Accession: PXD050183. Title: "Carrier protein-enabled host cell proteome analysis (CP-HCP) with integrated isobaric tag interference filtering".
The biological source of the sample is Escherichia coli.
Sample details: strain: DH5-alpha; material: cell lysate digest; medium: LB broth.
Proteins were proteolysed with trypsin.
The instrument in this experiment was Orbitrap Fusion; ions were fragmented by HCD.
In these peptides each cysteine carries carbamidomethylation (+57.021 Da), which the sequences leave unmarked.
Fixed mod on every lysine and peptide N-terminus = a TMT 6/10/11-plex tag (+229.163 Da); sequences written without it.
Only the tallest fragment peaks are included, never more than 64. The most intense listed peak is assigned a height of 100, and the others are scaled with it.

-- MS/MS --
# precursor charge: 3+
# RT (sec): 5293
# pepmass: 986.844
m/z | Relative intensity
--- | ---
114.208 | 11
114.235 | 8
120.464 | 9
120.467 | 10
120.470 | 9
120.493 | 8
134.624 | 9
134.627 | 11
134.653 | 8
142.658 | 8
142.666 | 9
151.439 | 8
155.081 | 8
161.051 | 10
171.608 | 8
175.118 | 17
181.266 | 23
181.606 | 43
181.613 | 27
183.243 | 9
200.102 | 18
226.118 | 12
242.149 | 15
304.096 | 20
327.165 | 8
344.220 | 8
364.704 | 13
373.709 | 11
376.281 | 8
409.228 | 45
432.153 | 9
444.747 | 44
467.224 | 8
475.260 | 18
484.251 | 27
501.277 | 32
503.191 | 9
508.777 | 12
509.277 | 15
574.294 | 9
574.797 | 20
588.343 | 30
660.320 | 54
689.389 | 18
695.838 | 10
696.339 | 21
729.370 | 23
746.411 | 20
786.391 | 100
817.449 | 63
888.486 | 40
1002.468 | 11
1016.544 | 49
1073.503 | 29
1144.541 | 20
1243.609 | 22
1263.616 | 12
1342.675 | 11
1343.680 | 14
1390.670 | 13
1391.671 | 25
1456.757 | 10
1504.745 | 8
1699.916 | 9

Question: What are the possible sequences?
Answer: NMITGAAQMDGAILVVAATDGPMPQTR
Confidence: 0.99
Alternatives: none

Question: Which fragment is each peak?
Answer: y7 = 786.391 | b6 = 817.449 | b8 = 1016.544 | b7 = 888.486 | y4 = 501.277 | b3 = 588.343 | y10 = 1073.503 | y4-NH3 = 484.251 | y6 = 729.370 | y12 = 1243.609 | int(MDG) = 304.096 | b5 = 746.411 | y11 = 1144.541 | b4 = 689.389 | b2 = 475.260 | int(AQ) = 200.102 | y1 = 175.118 | int(GAI) = 242.149 | y13 iso1 = 1343.680 | b12 = 1390.670 | int(PQ) = 226.118 | y13 = 1342.675 | y9 = 1002.468 | int(QMDG) = 432.153 | int(GP) = 155.081 | b1 = 344.220 | int(PQT) = 327.165

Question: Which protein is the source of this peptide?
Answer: Elongation factor Tu (tufA, P0A6N3), residues 91 to 117.

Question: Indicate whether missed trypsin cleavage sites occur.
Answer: Zero missed sites.

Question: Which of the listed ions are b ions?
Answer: b1, b2, b3, b4, b5, b6, b7, b8 and b12.